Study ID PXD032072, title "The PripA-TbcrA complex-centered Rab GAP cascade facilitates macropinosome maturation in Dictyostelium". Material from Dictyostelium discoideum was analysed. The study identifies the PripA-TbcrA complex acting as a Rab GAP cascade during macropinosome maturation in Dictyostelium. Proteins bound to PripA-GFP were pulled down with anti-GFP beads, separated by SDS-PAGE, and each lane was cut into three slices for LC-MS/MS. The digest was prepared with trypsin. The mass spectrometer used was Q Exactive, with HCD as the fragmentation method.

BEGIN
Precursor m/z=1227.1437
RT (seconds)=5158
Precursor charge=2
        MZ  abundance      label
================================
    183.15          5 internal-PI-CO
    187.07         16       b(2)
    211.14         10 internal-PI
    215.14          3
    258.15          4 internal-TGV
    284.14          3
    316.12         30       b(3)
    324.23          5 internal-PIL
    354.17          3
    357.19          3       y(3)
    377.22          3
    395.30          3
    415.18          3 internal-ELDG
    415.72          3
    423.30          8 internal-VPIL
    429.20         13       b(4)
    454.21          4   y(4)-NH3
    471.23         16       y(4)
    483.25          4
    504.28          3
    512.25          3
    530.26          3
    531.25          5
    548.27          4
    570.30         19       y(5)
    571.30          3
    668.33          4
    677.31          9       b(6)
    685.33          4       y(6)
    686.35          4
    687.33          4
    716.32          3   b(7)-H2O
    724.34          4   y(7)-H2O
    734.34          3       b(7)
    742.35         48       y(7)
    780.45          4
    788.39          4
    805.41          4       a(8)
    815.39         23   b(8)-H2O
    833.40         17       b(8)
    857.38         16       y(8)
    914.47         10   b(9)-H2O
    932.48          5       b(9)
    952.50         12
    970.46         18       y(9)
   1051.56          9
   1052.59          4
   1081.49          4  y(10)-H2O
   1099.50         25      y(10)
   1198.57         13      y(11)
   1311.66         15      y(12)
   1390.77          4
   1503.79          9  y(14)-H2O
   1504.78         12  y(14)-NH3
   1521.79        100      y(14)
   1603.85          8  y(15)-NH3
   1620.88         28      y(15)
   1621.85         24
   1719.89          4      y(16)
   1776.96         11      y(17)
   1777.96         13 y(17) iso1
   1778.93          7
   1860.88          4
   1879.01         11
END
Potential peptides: {"GEELFTGVVPILVELDGDVNGH(+15.99)K": "75%"}
Measured neutral mass: 2452.273 Da